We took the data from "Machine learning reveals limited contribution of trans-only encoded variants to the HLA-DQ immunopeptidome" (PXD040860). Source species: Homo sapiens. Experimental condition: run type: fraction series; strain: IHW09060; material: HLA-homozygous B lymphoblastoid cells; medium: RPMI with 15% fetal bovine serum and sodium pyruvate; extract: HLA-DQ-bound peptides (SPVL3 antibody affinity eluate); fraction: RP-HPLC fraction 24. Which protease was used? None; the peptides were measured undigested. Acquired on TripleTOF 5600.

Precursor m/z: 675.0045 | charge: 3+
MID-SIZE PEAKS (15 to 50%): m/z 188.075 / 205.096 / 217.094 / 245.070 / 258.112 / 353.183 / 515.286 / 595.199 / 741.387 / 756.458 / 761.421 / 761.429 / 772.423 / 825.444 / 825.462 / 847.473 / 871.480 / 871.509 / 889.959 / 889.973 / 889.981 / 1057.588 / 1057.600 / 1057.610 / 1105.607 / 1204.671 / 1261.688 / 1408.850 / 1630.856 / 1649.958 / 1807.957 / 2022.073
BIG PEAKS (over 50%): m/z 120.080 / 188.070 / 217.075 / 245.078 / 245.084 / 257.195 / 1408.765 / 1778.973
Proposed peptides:
  DEEQLFSVDLKKSEAVW (prob. 90%)
PTMs: none | Monoisotopic mass: 2021.9946 Da | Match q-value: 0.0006 | Protein: HLA class II histocompatibility antigen, DO alpha chain (HLA-DOA, P06340) | Residues: 53-69
Fragment annotation: 205.096 y1 | 847.473 y7 | 1261.688 y11 | 1408.765 y12 | 761.421 y13(2+) | 825.444 y14(2+) | 889.973 y15(2+) | 245.078 b2 | 1057.588 y9-18 | 120.080 imm(F)